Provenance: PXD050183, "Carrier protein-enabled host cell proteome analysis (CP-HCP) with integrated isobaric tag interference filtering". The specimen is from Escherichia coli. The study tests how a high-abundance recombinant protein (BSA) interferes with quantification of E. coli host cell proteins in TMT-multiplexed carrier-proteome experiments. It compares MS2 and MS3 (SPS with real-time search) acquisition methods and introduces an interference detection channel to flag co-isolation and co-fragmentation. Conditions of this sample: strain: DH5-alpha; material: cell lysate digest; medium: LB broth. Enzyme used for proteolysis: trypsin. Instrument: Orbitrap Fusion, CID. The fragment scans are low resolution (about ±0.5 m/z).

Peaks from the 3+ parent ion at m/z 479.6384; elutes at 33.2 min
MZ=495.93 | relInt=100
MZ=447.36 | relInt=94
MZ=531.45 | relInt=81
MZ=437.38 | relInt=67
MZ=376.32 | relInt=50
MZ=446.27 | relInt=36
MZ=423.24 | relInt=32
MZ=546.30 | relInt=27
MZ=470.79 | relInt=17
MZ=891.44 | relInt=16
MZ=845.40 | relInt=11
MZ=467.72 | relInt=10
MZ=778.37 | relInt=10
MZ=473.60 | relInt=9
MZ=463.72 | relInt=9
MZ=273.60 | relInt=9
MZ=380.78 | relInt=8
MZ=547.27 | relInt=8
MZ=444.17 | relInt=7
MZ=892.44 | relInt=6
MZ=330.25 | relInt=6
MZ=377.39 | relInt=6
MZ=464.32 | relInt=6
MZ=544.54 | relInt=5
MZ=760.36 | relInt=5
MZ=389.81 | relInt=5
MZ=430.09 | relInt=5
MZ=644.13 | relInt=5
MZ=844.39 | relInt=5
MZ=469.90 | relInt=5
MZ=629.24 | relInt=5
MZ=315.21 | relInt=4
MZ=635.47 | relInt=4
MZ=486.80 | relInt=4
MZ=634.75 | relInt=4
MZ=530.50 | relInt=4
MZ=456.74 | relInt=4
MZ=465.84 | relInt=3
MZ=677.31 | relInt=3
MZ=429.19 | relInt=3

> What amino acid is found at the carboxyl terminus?
Lysine, i.e. K.

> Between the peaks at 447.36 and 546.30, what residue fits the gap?
Gap of 98.94 observed, consistent with residue mass 99.07 for valine (V).

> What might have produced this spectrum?
[TMT6plex]-AQTFTLVAK[TMT6plex] (0.99)

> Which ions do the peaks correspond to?
273.60 y3 2+, 376.32 y1, 377.39 y1 iso1, 389.81 b5 2+, 437.38 b6-H2O 2+, 446.27 b6 2+, 447.36 y2, 473.60 p-H2O 3+, 495.93 b7 2+, 531.45 b8 2+, 546.30 y3, 547.27 y3 iso1, 677.31 b4, 778.37 b5, 891.44 b6, 892.44 b6 iso1